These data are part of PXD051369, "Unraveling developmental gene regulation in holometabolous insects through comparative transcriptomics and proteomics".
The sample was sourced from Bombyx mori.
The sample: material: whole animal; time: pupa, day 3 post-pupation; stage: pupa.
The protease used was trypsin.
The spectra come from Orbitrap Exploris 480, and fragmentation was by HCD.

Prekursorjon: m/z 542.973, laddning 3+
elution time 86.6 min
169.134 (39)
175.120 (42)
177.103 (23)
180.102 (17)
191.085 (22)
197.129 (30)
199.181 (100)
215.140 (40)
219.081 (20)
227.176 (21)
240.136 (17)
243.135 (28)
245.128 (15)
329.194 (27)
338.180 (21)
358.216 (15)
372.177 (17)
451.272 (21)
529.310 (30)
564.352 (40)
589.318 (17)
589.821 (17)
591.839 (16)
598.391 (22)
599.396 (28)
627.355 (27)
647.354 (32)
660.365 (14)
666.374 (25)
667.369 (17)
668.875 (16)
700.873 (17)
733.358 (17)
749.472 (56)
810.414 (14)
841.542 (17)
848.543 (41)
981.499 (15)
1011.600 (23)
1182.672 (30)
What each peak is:
y_1+: 175.120
internal M[+15.9949]A-CO: 191.085
a_2+: 199.181
internal M[+15.9949]A: 219.081
b_2+: 227.176
y_2+: 338.180
y_3+: 451.272
y_4+: 564.352
y_9++: 591.839
y_10++: 627.355
y_11-CH4SO++: 668.875
y_11++: 700.873
y_5+: 749.472
y_6+: 848.543
y_7+: 1011.600
y_9+: 1182.672
Match: LIM[+15.9949]AGNYVK[+57.0215]IIYR (0.45) or LIM[+15.9949]AGNYVK[+57.0215]LIYR (0.45)
The I/L forms fit the peaks equally well.